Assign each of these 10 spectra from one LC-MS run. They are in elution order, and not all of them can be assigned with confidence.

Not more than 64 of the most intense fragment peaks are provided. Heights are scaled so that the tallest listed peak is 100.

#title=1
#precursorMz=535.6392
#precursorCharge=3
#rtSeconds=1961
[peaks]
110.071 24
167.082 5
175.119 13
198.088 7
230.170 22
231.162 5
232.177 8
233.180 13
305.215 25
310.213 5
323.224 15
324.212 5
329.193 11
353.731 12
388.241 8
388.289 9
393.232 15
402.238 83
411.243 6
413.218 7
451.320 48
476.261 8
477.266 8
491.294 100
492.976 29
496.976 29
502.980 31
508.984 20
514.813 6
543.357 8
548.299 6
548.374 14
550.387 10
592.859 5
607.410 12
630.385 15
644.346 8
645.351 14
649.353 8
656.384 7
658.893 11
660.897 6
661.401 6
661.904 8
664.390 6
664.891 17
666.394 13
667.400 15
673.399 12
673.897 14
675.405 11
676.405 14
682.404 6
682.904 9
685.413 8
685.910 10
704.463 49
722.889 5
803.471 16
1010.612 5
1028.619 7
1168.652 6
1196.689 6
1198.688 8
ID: (tmtpro)-RVSSS(ph)PGVK(tmtpro)
Confidence in the match: very likely
Runners-up: (tmtpro)-RVSS(ph)SPGVK(tmtpro) (long shot)
Too few site-determining ions to place the modification firmly.
Mass error: +0.9 ppm; Protein: ETS-related transcription factor Elf-1 (ELF1, P32519); Measured neutral mass: 1603.896 Da; Termini: one end was not made by the enzyme; Stretches of unproven order: V2-S3, S4-S5
Matched peaks (first sequence): 451.320: y1 +K(tmtpro), 550.387: y2 +V, 607.410: y3 +G, 704.463: y4 +P, 231.162: b1^2+ +(tmtpro)-R, 324.212: b3^2+ +VS, 543.357: b2-17, 630.385: b3-17, 803.471: b5-98, 402.238: b5-98^2+, 502.980: precursor-98^3+, 305.215: cleaved tag

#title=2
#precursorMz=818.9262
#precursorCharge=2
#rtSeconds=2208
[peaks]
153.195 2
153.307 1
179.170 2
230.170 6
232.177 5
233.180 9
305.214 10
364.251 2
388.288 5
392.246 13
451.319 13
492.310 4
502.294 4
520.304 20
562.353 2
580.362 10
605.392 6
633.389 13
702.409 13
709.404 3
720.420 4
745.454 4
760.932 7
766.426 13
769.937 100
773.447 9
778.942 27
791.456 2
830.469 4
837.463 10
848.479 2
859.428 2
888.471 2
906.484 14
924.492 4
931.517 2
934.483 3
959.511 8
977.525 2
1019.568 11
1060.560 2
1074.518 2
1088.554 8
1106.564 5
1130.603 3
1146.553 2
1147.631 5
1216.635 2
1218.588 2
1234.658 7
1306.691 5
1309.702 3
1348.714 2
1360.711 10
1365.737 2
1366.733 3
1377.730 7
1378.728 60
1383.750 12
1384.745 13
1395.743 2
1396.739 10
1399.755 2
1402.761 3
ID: (tmtpro)-SQIS(ph)AGEEK(tmtpro)
Confidence in the match: near certain
Runners-up: none in contention
Mass error: +0.8 ppm; Protein: Protein LYRIC (MTDH, Q86UE4); Measured neutral mass: 1635.838 Da; Termini: one end was not made by the enzyme; Stretches of unproven order: none
Matched peaks: 451.319: y1 +K(tmtpro), 580.362: y2 +E, 709.404: y3 +E, 766.426: y4 +G, 837.463: y5 +A, 392.246: b1 +(tmtpro)-S, 520.304: b2 +Q, 633.389: b3 +I, 562.353: y2-18, 906.484: y6-98, 1019.568: y7-98, 1147.631: y8-98, 502.294: b2-18, 702.409: b4-98, 773.447: b5-98, 830.469: b6-98, 959.511: b7-98, 1088.554: b8-98, 364.251: a1, 492.310: a2, 605.392: a3, 769.937: precursor-98^2+, 305.214: cleaved tag

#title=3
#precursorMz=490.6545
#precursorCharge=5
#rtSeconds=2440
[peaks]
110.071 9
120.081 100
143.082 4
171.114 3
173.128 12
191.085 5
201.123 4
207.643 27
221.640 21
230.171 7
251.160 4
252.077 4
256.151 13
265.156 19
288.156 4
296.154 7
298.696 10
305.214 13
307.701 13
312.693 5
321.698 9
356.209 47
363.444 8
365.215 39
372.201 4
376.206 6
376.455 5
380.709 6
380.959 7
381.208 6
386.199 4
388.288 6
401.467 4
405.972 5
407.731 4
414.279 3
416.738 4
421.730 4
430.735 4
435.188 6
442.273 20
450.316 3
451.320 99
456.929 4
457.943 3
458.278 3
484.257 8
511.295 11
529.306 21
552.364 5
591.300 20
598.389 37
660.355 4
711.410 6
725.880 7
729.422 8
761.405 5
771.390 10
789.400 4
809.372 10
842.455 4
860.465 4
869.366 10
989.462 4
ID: unknown
Measured neutral mass: 2448.236 Da

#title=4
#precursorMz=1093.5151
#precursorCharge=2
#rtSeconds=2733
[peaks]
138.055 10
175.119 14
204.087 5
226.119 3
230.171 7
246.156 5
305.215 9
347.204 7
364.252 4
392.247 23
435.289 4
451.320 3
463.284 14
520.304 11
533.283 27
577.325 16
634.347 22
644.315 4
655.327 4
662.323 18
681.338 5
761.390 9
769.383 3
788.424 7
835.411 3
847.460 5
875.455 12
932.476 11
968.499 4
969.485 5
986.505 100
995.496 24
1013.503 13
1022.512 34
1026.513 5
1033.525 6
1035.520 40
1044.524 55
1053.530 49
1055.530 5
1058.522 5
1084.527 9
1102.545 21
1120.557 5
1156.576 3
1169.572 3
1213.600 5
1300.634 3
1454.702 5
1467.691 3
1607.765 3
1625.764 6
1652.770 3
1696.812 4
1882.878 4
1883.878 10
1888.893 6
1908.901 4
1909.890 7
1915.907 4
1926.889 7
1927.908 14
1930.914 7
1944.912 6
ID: (tmtpro)-SAGGGPGSGTS(ph)PQVEWTAR
Confidence in the match: near certain
Runners-up: none in contention
Mass error: +1.4 ppm; Protein: Myosin-14 (MYH14, Q7Z406); Measured neutral mass: 2185.016 Da; Termini: one end was not made by the enzyme; Stretches of unproven order: P6-G7, P12-Q13
Matched peaks: 175.119: y1 +R, 246.156: y2 +A, 347.204: y3 +T, 533.283: y4 +W, 662.323: y5 +E, 761.390: y6 +V, 986.505: y8 +PQ, 392.247: b1 +(tmtpro)-S, 463.284: b2 +A, 520.304: b3 +G, 577.325: b4 +G, 634.347: b5 +G, 788.424: b7 +PG, 875.455: b8 +S, 932.476: b9 +G, 1033.525: b10 +T, 644.315: y5-18, 968.499: y8-18, 969.485: y8-17, 1055.530: y9-98, 1156.576: y10-98, 1213.600: y11-98, 1300.634: y12-98, 1454.702: y14-98, 1625.764: y17-98, 1696.812: y18-98, 1102.545: b11-98, 364.252: a1, 435.289: a2, 847.460: a8, 1044.524: precursor-98^2+, 226.119: internal PQ, 305.215: cleaved tag

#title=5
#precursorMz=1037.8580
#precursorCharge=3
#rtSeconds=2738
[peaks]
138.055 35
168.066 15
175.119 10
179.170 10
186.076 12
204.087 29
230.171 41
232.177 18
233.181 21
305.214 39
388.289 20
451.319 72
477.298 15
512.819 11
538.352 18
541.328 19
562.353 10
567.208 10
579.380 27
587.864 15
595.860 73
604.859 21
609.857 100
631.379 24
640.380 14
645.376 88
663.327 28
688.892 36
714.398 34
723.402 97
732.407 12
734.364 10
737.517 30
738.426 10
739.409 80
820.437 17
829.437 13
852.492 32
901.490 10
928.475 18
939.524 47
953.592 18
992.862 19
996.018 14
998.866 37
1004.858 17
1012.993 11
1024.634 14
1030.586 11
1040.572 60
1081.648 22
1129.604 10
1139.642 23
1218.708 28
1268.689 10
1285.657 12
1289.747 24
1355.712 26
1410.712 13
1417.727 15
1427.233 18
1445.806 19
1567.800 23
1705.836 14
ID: (tmtpro)-K(tmtpro)SEAGHASS(ph)PDSEVTSLC(cam)QK(tmtpro) isolated at M+1
Confidence in the match: near certain
Runners-up: none in contention
Protein: Zinc finger CCHC domain-containing protein 8 (ZCCHC8, Q6NZY4); Measured neutral mass: 3110.552 Da (M+1 peak); Stretches of unproven order: S2-E3, P10-D11
Matched peaks: 451.319: y1 +K(tmtpro), 579.380: y2 +Q, 739.409: y3 +C(cam), 852.492: y4 +L, 939.524: y5 +S, 1040.572: y6 +T, 1139.642: y7 +V, 1268.689: y8 +E, 1355.712: y9 +S, 1567.800: y11 +PD, 737.517: b1 +(tmtpro)-K(tmtpro), 953.592: b3 +SE, 477.298: b3^2+, 1024.634: b4 +A, 512.819: b4^2+, 1081.648: b5 +G, 541.328: b5^2+, 1218.708: b6 +H, 609.857: b6^2+, 1289.747: b7 +A, 645.376: b7^2+, 688.892: b8^2+ +S, 562.353: y2-17, 1445.806: b9-98, 723.402: b9-98^2+, 829.437: b11-98^2+, 1004.858: precursor-98^3+, 305.214: cleaved tag

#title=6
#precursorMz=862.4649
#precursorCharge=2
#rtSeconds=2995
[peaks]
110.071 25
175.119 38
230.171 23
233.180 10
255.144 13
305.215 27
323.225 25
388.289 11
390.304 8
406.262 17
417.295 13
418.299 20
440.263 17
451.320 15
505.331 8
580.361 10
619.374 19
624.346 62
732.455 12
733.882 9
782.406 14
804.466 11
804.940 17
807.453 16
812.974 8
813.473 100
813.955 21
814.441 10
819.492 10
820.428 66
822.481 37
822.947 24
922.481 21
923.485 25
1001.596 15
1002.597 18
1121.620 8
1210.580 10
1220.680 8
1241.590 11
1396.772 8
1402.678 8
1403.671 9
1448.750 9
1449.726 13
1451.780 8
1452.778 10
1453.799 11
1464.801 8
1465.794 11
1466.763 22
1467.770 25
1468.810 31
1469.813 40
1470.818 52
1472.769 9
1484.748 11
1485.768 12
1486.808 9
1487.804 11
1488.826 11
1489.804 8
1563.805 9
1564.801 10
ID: (tmtpro)-TVNLSVT(ph)PSPAPR isolated at M+1
Confidence in the match: very likely
Runners-up: none in contention
Protein: Phosphatase and actin regulator 4 (PHACTR4, Q8IZ21); Measured neutral mass: 1722.915 Da (M+1 peak); Stretches of unproven order: V6-T7, P8-S9, P10-P12
Matched peaks: 175.119: y1 +R, 440.263: y4 +PAP, 624.346: y6 +PS, 406.262: b1 +(tmtpro)-T, 505.331: b2 +V, 619.374: b3 +N, 732.455: b4 +L, 819.492: b5 +S, 255.144: y2-17, 1001.596: b7-98, 812.974: precursor-98^2+, 305.215: cleaved tag, 813.473: precursor-98^2+ isotope, 1002.597: b7-98 isotope

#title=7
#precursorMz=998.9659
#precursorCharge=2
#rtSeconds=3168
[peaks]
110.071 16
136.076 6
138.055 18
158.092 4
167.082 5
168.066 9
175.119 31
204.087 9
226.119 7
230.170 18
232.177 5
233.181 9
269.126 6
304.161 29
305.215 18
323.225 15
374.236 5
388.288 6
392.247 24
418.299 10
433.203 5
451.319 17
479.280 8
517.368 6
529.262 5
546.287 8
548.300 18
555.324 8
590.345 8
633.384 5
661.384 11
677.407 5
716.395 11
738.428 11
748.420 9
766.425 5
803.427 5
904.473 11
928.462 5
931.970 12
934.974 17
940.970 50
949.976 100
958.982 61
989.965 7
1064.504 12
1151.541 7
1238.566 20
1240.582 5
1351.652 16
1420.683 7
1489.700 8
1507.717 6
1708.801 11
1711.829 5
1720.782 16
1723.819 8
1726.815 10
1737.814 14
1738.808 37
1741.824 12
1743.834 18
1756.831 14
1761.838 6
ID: (tmtpro)-SSS(ph)LSSC(cam)TSGILEER
Confidence in the match: near certain
Runners-up: none in contention
Mass error: +1.4 ppm; Protein: Cdc42 effector protein 4 (CDC42EP4, Q9H3Q1); Measured neutral mass: 1995.917 Da; Termini: one end was not made by the enzyme; Stretches of unproven order: G10-I11
Matched peaks: 175.119: y1 +R, 304.161: y2 +E, 433.203: y3 +E, 546.287: y4 +L, 716.395: y6 +GI, 803.427: y7 +S, 904.473: y8 +T, 1064.504: y9 +C(cam), 1151.541: y10 +S, 1238.566: y11 +S, 1351.652: y12 +L, 392.247: b1 +(tmtpro)-S, 479.280: b2 +S, 158.092: y1-17, 529.262: y4-17, 1420.683: y13-98, 1507.717: y14-98, 548.300: b3-98, 661.384: b4-98, 748.420: b5-98, 1240.582: b10-98, 949.976: precursor-98^2+, 989.965: precursor-18^2+, 305.215: cleaved tag

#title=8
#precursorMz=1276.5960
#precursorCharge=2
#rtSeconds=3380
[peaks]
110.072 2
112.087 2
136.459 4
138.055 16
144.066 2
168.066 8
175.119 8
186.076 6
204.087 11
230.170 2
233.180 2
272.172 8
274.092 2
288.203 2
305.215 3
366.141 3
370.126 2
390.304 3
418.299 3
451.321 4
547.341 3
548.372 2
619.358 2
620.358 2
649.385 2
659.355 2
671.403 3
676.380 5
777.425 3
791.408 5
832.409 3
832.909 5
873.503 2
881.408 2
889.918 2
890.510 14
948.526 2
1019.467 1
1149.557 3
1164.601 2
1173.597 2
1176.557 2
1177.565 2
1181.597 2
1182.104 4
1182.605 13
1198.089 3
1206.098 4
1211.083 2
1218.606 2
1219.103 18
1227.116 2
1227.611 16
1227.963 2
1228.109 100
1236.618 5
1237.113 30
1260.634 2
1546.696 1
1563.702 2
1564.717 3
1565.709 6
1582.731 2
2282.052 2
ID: (tmtpro)-IEEDRC(cam)S(ph)NSADITGPSFIR isolated at M+1
Confidence in the match: likely
Runners-up: (tmtpro)-IEEDRC(cam)SNS(ph)ADITGPSFIR isolated at M+1 (long shot)
Too few site-determining ions to place the modification firmly.
Protein: Rho GTPase-activating protein 29 (ARHGAP29, Q52LW3); Measured neutral mass: 2551.177 Da (M+1 peak)
Matched peaks (first sequence): 175.119: y1 +R, 288.203: y2 +I, 619.358: y5 +PSF, 777.425: y7 +TG, 890.510: y8 +I, 418.299: b1 +(tmtpro)-I, 547.341: b2 +E, 676.380: b3 +E, 791.408: b4 +D, 659.355: y6-17, 1176.557: b7-98, 1563.702: b11-98, 390.304: a1, 1227.116: precursor-98^2+, 112.087: imm R-17, 305.215: cleaved tag, 620.358: y5 isotope, 1177.565: b7-98 isotope, 1227.611: precursor-98^2+ isotope, 1564.717: b11-98 isotope, 1565.709: b11-98 2nd isotope

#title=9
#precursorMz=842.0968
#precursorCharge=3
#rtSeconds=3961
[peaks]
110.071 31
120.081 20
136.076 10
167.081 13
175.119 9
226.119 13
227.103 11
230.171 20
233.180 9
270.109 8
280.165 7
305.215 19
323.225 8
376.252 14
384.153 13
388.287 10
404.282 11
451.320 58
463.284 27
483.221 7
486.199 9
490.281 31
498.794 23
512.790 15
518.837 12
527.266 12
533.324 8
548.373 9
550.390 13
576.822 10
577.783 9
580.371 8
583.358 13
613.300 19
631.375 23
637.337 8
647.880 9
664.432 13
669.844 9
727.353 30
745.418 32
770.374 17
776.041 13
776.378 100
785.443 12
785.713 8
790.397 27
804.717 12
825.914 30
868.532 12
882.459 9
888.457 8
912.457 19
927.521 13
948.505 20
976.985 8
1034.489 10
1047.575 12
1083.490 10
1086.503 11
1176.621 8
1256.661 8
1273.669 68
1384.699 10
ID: (tmtpro)-ASPANLS(ph)PQPEVYGHFLGVR isolated at M+1
Confidence in the match: near certain
Runners-up: none in contention
Protein: Zinc finger protein GLIS3 (GLIS3, Q8NEA6); Measured neutral mass: 2523.269 Da (M+1 peak); Stretches of unproven order: P3-A4, L6-Q9, G14-V19
Matched peaks: 175.119: y1 +R, 785.443: y7, 948.505: y8 +Y, 1047.575: y9 +V, 1176.621: y10 +E, 1273.669: y11 +P, 637.337: y11^2+, 376.252: b1 +(tmtpro)-A, 463.284: b2 +S, 631.375: b4 +PA, 745.418: b5 +N, 1384.699: y12-17, 927.521: b7-98, 110.071: imm H, 120.081: imm F, 136.076: imm Y, 305.215: cleaved tag

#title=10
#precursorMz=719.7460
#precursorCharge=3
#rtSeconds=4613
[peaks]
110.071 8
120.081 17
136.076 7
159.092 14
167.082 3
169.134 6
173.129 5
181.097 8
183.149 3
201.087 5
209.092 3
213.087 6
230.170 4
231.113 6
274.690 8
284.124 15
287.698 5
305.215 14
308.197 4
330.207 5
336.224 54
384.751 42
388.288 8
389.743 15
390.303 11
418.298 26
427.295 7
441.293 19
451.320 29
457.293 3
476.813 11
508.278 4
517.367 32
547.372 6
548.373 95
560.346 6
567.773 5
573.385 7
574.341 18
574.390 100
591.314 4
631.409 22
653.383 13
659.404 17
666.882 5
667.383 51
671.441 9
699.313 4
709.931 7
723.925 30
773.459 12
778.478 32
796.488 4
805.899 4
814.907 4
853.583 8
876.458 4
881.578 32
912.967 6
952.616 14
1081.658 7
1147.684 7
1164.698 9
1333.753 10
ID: (tmtpro)-LVGPPLAETVFT(ph)PK(tmtpro)
Confidence in the match: near certain
Runners-up: none in contention
Mass error: +0.8 ppm; Protein: E3 SUMO-protein ligase RanBP2 (RANBP2, P49792); Measured neutral mass: 2156.216 Da; Termini: one end was not made by the enzyme; Stretches of unproven order: P5-L6, T9-V10, F11-T12
Matched peaks: 451.320: y1 +K(tmtpro), 548.373: y2 +P, 274.690: y2^2+, 876.458: y4 +FT(ph), 418.298: b1 +(tmtpro)-L, 517.367: b2 +V, 574.390: b3 +G, 671.441: b4 +P, 881.578: b6 +PL, 952.616: b7 +A, 1081.658: b8 +E, 631.409: y3-98, 778.478: y4-98, 389.743: y4-98^2+, 1164.698: b9-18, 390.303: a1, 853.583: a6, 201.087: internal AE, 308.197: internal PPL, 508.278: internal PPLAE, 120.081: imm F, 305.215: cleaved tag

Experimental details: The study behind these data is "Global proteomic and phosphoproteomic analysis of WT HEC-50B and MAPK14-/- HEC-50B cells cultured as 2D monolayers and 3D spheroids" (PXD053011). The sample under study is from Homo sapiens. The study asks how 3D spheroid culture, which mimics malignant peritoneal effusion, changes the proteome and phosphoproteome of high grade endometrial carcinoma cells, and whether the kinase MAPK14 (p38a) is needed for these changes. Wild type and MAPK14 knockout HEC-50B cells were grown as 2D monolayers or 3D spheroids for 12 days in biological triplicate, then TMTpro 16plex labelled and pooled. These runs are the phosphopeptide-enriched fractions of the pooled plex. Sample conditions: strain: HEC-50B; material: cells; time: 12 days culture; extract: phosphopeptides (Fe-NTA enrichment); mixed conditions: wild type and MAPK14 knockout, 2D monolayer and 3D spheroid; fraction: 2. Digest: trypsin. The fragmentation method was HCD, and the measurements were made on Orbitrap Exploris 480.